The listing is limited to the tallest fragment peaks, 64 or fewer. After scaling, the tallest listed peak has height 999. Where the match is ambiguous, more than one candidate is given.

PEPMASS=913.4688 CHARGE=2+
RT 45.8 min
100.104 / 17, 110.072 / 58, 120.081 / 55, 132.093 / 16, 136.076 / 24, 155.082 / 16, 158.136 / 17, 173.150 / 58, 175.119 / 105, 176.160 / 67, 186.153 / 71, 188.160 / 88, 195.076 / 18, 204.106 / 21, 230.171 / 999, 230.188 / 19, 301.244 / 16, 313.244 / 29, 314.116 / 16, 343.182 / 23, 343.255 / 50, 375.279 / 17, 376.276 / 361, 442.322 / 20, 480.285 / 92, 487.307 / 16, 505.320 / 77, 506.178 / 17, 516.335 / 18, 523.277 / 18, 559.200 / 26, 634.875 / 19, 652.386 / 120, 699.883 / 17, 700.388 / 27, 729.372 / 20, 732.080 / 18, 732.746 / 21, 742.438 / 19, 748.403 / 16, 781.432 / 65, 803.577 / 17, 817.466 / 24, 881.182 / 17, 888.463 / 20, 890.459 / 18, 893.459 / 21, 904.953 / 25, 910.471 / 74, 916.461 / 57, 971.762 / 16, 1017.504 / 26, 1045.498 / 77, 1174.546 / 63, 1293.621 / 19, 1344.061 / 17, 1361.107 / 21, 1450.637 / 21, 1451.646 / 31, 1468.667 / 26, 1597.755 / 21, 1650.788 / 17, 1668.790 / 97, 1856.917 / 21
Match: [+229.1629]-RGETENEEFEK[+229.1629] [fairly high, 95%]
Elemental formula: C72[13C]8H126N18[15N]2O28
Theoretical neutral mass: 1824.9260 Da
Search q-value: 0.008
From protein: Caldesmon 1 (Cald1, E9QA15)
Position in protein: 519-529
Observed mass: 1824.923 Da
Fragment assignments:
100.104 / 17 n/a, 110.072 / 58 n/a, 120.081 / 55 imm F, 132.093 / 16 n/a, 136.076 / 24 n/a, 155.082 / 16 n/a, 158.136 / 17 n/a, 173.150 / 58 n/a, 175.119 / 105 n/a, 176.160 / 67 n/a, 186.153 / 71 n/a, 188.160 / 88 n/a, 195.076 / 18 n/a, 204.106 / 21 n/a, 230.171 / 999 intact tag, 230.188 / 19 n/a, 301.244 / 16 n/a, 313.244 / 29 n/a, 314.116 / 16 n/a, 343.182 / 23 n/a, 343.255 / 50 n/a, 375.279 / 17 n/a, 376.276 / 361 y1+, 442.322 / 20 n/a, 480.285 / 92 n/a, 487.307 / 16 y2-H2O+, 505.320 / 77 y2+, 506.178 / 17 n/a, 516.335 / 18 n/a, 523.277 / 18 n/a, 559.200 / 26 n/a, 634.875 / 19 n/a, 652.386 / 120 y3+, 699.883 / 17 n/a, 700.388 / 27 n/a, 729.372 / 20 n/a, 732.080 / 18 n/a, 732.746 / 21 n/a, 742.438 / 19 n/a, 748.403 / 16 n/a, 781.432 / 65 y4+, 803.577 / 17 n/a, 817.466 / 24 n/a, 881.182 / 17 n/a, 888.463 / 20 n/a, 890.459 / 18 n/a, 893.459 / 21 y5-NH3+, 904.953 / 25 prec-NH3++, 910.471 / 74 y5+, 916.461 / 57 b6+, 971.762 / 16 n/a, 1017.504 / 26 n/a, 1045.498 / 77 b7+, 1174.546 / 63 b8+, 1293.621 / 19 n/a, 1344.061 / 17 n/a, 1361.107 / 21 n/a, 1450.637 / 21 b10+, 1451.646 / 31 b10+ iso1, 1468.667 / 26 n/a, 1597.755 / 21 n/a, 1650.788 / 17 n/a, 1668.790 / 97 n/a, 1856.917 / 21 n/a

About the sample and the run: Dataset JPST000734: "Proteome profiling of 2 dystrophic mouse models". Sample origin: Mus musculus. The proteins were cleaved with trypsin. Instrument: Q Exactive (fragmentation by HCD).